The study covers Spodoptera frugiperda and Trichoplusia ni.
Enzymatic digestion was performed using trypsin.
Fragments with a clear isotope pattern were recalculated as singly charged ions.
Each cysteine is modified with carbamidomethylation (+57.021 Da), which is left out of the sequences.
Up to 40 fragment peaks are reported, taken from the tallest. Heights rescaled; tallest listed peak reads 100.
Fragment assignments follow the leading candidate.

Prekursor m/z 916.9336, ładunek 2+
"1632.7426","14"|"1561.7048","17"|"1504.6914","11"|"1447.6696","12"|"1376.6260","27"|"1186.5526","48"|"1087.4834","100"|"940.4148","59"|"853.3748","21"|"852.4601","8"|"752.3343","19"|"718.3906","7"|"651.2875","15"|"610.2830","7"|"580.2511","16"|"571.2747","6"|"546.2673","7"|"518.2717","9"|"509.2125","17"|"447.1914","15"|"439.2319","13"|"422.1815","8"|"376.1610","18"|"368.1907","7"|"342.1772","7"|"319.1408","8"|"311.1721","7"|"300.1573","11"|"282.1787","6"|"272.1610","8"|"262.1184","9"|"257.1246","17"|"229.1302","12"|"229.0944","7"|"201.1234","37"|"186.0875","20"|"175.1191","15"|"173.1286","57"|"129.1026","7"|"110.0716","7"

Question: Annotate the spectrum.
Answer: y1 175.1191 | y3 422.1815 | y4 509.2125 | y5 580.2511 | y6 651.2875 | y7 752.3343 | y8 853.3748 | y9 940.4148 | y10 1087.4834 | y11 1186.5526 | y12 1376.6260 | y13 1447.6696 | y14 1504.6914 | y15 1561.7048 | y16 1632.7426 | b2 201.1234 | b3 272.1610 | b4-H2O 311.1721 | b5-H2O 368.1907 | b6-H2O 439.2319 | a2 173.1286 | internal AGG 186.0875 | internal AGGA 257.1246 | internal AW(+3.99) 262.1184 | internal GAW(+3.99) 319.1408 | internal GGAW(+3.99) 376.1610

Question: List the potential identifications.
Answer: TVAGGAW(+3.99)VFSTTAASSCR (0.90)